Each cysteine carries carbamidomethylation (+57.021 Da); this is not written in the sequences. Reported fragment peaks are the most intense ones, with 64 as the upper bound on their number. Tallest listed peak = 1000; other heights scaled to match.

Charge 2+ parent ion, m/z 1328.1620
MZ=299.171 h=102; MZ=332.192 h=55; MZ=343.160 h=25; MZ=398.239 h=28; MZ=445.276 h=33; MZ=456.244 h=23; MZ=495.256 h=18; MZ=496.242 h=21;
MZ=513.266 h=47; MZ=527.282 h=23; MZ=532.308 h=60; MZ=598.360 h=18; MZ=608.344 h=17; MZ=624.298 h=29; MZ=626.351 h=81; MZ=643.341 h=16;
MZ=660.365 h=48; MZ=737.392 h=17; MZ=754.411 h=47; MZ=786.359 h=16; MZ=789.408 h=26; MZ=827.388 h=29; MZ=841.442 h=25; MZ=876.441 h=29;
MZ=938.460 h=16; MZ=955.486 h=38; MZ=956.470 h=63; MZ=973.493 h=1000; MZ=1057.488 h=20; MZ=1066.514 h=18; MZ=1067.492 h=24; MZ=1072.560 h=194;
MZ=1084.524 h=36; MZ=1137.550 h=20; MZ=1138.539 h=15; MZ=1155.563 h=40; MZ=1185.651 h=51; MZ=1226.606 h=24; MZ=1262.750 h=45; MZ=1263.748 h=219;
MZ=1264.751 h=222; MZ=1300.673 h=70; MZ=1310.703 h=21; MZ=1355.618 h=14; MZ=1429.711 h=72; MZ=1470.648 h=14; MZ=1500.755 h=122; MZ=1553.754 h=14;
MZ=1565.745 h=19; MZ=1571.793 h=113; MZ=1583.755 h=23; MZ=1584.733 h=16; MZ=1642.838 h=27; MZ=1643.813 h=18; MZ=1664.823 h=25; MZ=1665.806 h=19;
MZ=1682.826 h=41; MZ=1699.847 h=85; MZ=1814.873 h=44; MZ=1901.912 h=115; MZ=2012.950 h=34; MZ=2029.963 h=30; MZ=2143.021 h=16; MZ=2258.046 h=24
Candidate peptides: {"GLQVDLQSDGAAAEDIVPSEQSLGQK": "near certain"}
Modifications: none
Molecular formula: C111H183N31O44
Mass error: +2.2 ppm
Bonds covered: 21 of 25
Protein match: DNA replication licensing factor MCM4 (Mcm4, P49717)
Precursor neutral mass: 2654.309 Da
Assignments: b3 = 299.17, y3 = 332.19, internal-QVD = 343.16, b4 = 398.24, y4 = 445.28, internal-LQVD = 456.24, b5-H2O = 495.26, b5-NH3 = 496.24, b5 = 513.27, y5 = 532.31, b6-H2O = 608.34, b6 = 626.35, y6-NH3 = 643.34, y6 = 660.37, b7 = 754.41, y7 = 789.41, b8 = 841.44, y8 = 876.44, b9-H2O = 938.46, y9-H2O = 955.49, b9 = 956.47, y9 = 973.49, b11-H2O = 1066.51, b11-NH3 = 1067.49, y10 = 1072.56, b11 = 1084.52, b12-H2O = 1137.55, b12-NH3 = 1138.54, b12 = 1155.56, y11 = 1185.65, b13 = 1226.61, y12 = 1300.67, y13 = 1429.71, y14 = 1500.76, b16-H2O = 1565.75, y15 = 1571.79, b16 = 1583.76, y16 = 1642.84, b17-H2O = 1664.82, b17-NH3 = 1665.81, b17 = 1682.83, y17 = 1699.85, y18 = 1814.87, y19 = 1901.91, y20-NH3 = 2012.95, y20 = 2029.96

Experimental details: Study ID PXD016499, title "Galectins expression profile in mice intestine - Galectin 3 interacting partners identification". Species: Mus musculus. The sample: strain: C57BL/6; material: jejunum enterocytes. Cleavage enzyme: trypsin. Spectra were acquired by HCD fragmentation.